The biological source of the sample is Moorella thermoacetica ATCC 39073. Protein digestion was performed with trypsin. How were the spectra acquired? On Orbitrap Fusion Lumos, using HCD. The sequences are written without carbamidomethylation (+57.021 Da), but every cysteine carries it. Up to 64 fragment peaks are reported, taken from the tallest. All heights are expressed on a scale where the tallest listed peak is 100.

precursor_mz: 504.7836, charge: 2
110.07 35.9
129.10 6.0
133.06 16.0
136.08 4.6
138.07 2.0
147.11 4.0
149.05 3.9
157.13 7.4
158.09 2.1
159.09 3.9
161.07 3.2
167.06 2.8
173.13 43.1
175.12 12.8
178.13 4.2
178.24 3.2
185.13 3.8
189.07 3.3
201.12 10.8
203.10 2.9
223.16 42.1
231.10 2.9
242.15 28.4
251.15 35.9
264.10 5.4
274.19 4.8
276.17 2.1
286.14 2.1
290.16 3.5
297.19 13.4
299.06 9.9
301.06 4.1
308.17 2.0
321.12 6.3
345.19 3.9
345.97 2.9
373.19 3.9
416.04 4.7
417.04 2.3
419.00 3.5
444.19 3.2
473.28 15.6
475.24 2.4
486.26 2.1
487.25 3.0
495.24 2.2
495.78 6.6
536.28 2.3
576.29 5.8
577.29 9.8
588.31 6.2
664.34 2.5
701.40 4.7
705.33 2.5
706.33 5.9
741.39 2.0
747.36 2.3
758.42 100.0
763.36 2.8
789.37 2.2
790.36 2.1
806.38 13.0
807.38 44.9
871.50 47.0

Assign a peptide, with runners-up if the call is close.
HLGLDQVAR (prob. 99%)

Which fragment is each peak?
ion	m/z
y1 +R	175.12
y4 +QVA	473.28
y5 +D	588.31
y6 +L	701.40
y7 +G	758.42
y8 +L	871.50
b2 +HL	251.15
b3 +G	308.17
b5 +LD	536.28
b6 +Q	664.34
y1-17	158.09
y7-17	741.39
b3-18	290.16
a2	223.16
precursor-18^2	495.78
int. GLD	286.14
imm. H	110.07

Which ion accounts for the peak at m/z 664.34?
Peak m/z 664.34 -> b6: the first 6 residues (HLGLDQ), charge 1+.

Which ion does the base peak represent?
The annotation at m/z 758.42 is y7, which stands for the last 7 residues (GLDQVAR), charge 1+.

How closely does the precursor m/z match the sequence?
Calculated m/z 504.7829 implies an error of +1.4 ppm.

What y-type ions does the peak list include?
y1, y4, y5, y6, y7 and y8.